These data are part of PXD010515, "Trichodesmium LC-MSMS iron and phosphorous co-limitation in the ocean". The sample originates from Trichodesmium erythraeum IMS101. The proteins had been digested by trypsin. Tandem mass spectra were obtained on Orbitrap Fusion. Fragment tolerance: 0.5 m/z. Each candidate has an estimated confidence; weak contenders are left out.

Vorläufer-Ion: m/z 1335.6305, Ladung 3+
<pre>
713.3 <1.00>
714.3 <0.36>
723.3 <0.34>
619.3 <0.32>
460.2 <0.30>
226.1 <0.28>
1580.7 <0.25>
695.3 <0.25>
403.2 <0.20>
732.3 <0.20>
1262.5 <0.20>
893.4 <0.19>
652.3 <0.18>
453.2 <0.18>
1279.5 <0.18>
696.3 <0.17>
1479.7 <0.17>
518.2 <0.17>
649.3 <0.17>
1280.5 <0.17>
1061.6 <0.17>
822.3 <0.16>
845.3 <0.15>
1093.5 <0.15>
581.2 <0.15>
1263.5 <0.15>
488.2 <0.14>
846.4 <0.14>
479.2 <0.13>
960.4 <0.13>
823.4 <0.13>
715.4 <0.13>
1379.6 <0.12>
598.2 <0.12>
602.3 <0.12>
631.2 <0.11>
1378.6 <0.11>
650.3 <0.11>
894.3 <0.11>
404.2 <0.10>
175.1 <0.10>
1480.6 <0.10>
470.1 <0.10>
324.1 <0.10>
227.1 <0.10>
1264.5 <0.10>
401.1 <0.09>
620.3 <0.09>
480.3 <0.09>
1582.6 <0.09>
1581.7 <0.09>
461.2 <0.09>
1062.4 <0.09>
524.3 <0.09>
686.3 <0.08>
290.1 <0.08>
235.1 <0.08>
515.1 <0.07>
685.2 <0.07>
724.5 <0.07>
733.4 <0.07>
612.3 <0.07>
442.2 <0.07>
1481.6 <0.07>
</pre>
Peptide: M[Oxidation]SPQPGVPPEEAGAAVAAESSTGTWTTVW[Dioxidation]TDLLTDLDR
Est. probability: 40%
Neutral mass: 4003.870 Da
Fragment ions: 175.1: y1; 235.1: b2; 290.1: y2; 403.2: y3; 442.2: b4-H2O; 460.2: b4; 461.2: b4 isotope; 518.2: y4; 602.3: y5-NH3; 619.3: y5; 620.3: y5 isotope; 685.2: a7; 695.3: b7-H2O; 713.3: b7; 714.3: b7 isotope; 732.3: y6; 733.4: y6 isotope; 845.3: y7; 960.4: y8; 1061.6: y9; 1062.4: y9 isotope; 1262.5: y10-NH3; 1263.5: y10-NH3 isotope; 1279.5: y10; 1280.5: y10 isotope; 1378.6: y11; 1379.6: y11 isotope; 1479.7: y12; 1480.6: y12 isotope; 1580.7: y13; 1581.7: y13 isotope